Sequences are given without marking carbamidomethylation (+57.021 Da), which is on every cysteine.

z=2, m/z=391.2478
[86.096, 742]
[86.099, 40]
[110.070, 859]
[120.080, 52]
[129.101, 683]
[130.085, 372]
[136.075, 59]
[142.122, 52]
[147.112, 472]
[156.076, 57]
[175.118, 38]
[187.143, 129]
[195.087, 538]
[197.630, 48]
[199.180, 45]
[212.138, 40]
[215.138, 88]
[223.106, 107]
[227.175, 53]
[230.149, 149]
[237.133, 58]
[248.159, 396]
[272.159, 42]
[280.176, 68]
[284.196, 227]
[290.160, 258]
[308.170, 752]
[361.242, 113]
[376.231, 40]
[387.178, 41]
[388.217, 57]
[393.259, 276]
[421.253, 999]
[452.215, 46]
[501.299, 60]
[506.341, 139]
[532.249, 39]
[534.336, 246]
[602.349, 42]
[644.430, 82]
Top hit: HGLIITK
ID confidence: 99%
Chemical formula: C36H64N10O9; Mass error: -6.0 ppm; Explained intensity: 89%; Bonds covered: 6 of 6; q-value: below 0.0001; Neutral mass: 780.481 Da
Fragment ions: 86.096: Imm-L/I | 110.070: Imm-H | 129.101: y1-H2O | 130.085: y1-NH3 | 147.112: y1 | 187.143: internal IT-CO | 195.087: b2 | 199.180: internal LI-CO | 215.138: internal IT | 227.175: internal LI | 230.149: y2-H2O | 248.159: y2 | 280.176: a3 | 284.196: internal GLI | 290.160: b3-H2O | 308.170: b3 | 361.242: y3 | 393.259: a4 | 421.253: b4 | 506.341: a5 | 534.336: b5 | 644.430: y6

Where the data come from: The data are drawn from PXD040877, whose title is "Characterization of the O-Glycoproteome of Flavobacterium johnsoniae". The sample material stems from Flavobacterium johnsoniae UW101. Conditions of this sample: strain: UW101; material: soluble fraction; extract: SDS-PAGE gel bands, trypsin digest. Peptides were produced with trypsin as the protease. Analysis was carried out on Orbitrap Fusion Lumos.